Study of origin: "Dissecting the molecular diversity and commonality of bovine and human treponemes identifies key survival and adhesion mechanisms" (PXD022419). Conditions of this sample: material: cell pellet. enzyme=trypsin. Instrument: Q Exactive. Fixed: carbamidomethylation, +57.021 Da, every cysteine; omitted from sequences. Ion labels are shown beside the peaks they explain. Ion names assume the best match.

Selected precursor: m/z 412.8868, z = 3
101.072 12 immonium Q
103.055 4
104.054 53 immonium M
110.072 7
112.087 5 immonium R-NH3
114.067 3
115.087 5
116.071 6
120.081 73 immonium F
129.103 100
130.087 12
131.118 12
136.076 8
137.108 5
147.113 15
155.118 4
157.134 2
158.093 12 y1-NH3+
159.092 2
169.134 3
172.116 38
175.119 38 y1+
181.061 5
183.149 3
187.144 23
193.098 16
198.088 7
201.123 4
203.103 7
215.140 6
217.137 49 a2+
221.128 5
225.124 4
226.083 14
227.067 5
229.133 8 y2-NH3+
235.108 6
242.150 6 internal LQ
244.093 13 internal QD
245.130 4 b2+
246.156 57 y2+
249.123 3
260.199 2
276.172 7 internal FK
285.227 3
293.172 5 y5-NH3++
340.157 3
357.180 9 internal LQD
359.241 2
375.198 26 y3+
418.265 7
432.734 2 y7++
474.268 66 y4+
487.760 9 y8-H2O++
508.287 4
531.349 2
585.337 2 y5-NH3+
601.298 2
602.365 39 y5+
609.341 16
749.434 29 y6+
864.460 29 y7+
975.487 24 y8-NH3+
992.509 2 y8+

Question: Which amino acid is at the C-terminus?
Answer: Arginine [R].

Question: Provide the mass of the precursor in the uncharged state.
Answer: 1235.639 Da, found by subtracting 1.00728 from the m/z and multiplying the difference by 3.

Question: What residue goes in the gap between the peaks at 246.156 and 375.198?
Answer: Gap of 129.042 observed, consistent with residue mass 129.043 for glutamate (E).

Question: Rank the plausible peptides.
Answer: {"MLQDFKVEAR": "99%"}